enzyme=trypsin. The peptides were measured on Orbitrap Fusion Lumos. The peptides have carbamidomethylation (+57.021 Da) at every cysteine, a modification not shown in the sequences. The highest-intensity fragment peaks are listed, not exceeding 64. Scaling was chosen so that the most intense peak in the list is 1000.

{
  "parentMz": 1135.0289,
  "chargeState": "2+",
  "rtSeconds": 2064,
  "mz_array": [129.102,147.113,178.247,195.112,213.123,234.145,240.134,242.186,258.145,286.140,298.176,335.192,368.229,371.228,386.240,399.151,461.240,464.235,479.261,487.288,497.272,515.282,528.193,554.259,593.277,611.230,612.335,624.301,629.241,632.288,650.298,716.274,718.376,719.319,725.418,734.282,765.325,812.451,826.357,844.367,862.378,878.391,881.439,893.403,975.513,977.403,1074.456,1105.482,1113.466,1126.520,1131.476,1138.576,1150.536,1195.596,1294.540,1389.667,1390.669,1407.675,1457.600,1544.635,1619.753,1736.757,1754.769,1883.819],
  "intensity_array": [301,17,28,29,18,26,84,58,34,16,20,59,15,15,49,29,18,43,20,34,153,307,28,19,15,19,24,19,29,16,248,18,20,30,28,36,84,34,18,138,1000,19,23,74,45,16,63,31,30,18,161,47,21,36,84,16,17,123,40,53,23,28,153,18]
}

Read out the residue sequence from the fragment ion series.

The neutral mass is 2268.043 Da for the 2+ precursor at m/z 1135.0289.

Series: y; read from: C-terminus; start: water plus a proton (19.018):
y1 147.113: +128.095 = K
y2 234.145: +87.032 = S
y3 335.192: +101.047 = T
y4 464.235: +129.043 = E
y5 593.277: +129.042 = E
y6 650.298: +57.021 = G
y7 765.325: +115.027 = maybe D
y8 862.378: +97.053 = P
y9 977.403: +115.025 = D
y10 1074.456: +97.053 = P
y11 1131.476: +57.020 = G
y12 1294.540: +163.064 = Y
y13 1457.600: +163.060 = Y
y14 1544.635: +87.035 = S
y16 1754.769: +210.134 = possibly L/I + P (order not shown)
y17 1883.819: +129.050 = E
Subtract the last y ion from the whole peptide (MH+): 385.23 = an unresolved gap

Series: b; read from: N-terminus; start: a proton (1.007):
b ion 258.145: +257.138 = possibly E + K, or R + T (order not shown)
b ion 386.240: +128.095 = K
b ion 515.282: +129.042 = E
b ion 612.335: +97.053 = P
b ion 725.418: +113.083 = L/I
b ion 812.451: +87.033 = S
b ion 975.513: +163.062 = Y
b ion 1138.576: +163.063 = Y
b ion 1195.596: +57.020 = G
b ion 1407.675: +212.079 = possibly D + P (order not shown)
b ion 1619.753: +212.078 = possibly D + P (order not shown)

What the steps support is <257.138>KEPLSYYGPDP<115.027>GEETSK; they leave the rest open. Leu and Ile weigh the same, so both are written L.

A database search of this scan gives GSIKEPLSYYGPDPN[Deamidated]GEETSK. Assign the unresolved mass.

The gap of 257.138 is GSI, calculated 257.138.
The gap of 115.027 is N[Deamidated], calculated 115.027.
Whole peptide: calculated 2268.043 Da, measured 2268.043.

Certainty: 0.99
Assignments: 147.113 -> y1, 234.145 -> y2, 335.192 -> y3, 464.235 -> y4, 593.277 -> y5, 650.298 -> y6, 765.325 -> y7, 862.378 -> y8, 977.403 -> y9, 1074.456 -> y10, 1131.476 -> y11, 1294.540 -> y12, 1457.600 -> y13, 1544.635 -> y14, 1754.769 -> y16, 1883.819 -> y17, 258.145 -> b3, 386.240 -> b4, 515.282 -> b5, 612.335 -> b6, 725.418 -> b7, 812.451 -> b8, 975.513 -> b9, 1138.576 -> b10, 1195.596 -> b11, 1407.675 -> b13, 1619.753 -> b15, 129.102 -> y1-H2O, 632.288 -> y6-H2O, 844.367 -> y8-H2O, 1113.466 -> y11-H2O, 1736.757 -> y16-H2O, 240.134 -> b3-H2O, 368.229 -> b4-H2O, 497.272 -> b5-H2O, 1389.667 -> b13-H2O, 487.288 -> a5, 1126.520 -> precursor-NH3^2, 242.186 -> int(IK), 298.176 -> int(PLS), 371.228 -> int(IKE), 399.151 -> int(PN[Deamidated]GE), 461.240 -> int(PLSY), 528.193 -> int(PN[Deamidated]GEE), 611.230 -> int(PDPN[Deamidated]GE), 624.301 -> int(PLSYY), 629.241 -> int(PN[Deamidated]GEET), 1390.669 -> b13-H2O 13C